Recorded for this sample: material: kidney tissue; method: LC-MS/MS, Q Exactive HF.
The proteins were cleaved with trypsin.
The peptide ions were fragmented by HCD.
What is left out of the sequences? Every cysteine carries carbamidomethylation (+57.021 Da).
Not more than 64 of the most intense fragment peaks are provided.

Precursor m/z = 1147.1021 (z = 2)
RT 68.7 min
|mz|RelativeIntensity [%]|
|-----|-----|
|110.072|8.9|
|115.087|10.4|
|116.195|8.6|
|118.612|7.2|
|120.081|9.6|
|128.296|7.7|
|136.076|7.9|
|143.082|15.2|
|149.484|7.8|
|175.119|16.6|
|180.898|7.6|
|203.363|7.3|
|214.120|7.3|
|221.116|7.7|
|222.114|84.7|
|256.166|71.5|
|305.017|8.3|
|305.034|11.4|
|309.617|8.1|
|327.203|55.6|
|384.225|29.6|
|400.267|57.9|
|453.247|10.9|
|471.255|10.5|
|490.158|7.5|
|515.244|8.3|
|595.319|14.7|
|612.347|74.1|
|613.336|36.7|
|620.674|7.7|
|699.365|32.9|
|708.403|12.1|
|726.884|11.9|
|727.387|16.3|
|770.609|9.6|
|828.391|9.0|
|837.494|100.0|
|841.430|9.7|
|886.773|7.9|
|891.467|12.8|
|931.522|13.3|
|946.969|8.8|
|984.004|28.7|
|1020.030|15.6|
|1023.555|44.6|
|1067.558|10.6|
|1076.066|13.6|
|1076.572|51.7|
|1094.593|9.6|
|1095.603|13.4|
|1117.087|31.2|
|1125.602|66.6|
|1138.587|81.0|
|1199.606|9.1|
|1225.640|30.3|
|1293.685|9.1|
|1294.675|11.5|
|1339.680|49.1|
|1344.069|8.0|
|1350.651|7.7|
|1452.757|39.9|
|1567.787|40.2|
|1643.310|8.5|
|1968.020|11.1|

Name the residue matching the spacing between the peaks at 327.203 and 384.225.
Here the gap is 57.022, a match for glycine (G) with its residue mass of 57.021.

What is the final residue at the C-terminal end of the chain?
That is lysine (K).

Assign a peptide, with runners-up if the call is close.
[+43.0058]-VLAGQTLDINMAGEPKPDRPK
Probability correct: 99%

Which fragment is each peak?
m/z 400.27: y3
m/z 612.35: y5
m/z 837.49: y7
m/z 1023.56: y9
m/z 1094.59: y10
m/z 1225.64: y11
m/z 1339.68: y12
m/z 1452.76: y13
m/z 726.88: y13++
m/z 1567.79: y14
m/z 891.47: y16++
m/z 984.00: y18++
m/z 1076.07: y20++
m/z 143.08: b1
m/z 256.17: b2
m/z 327.20: b3
m/z 384.23: b4
m/z 613.34: b6
m/z 841.43: b8
m/z 1199.61: b11
m/z 1076.57: y10-H2O
m/z 946.97: y17-NH3++
m/z 1067.56: y20-NH3++
m/z 595.32: b6-H2O
m/z 708.40: b7-H2O
m/z 115.09: a1
m/z 1138.59: precursor-NH3++
m/z 727.39: y13++ iso1

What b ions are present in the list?
b1, b2, b3, b4, b6, b8 and b11.

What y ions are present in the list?
y3, y5, y7, y9, y10, y11, y12, y13, y14, y16, y18 and y20.

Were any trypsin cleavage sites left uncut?
No missed cleavages.

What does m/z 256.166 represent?
The annotation at m/z 256.166 is b2, which stands for the first 2 residues (VL), charge 1+.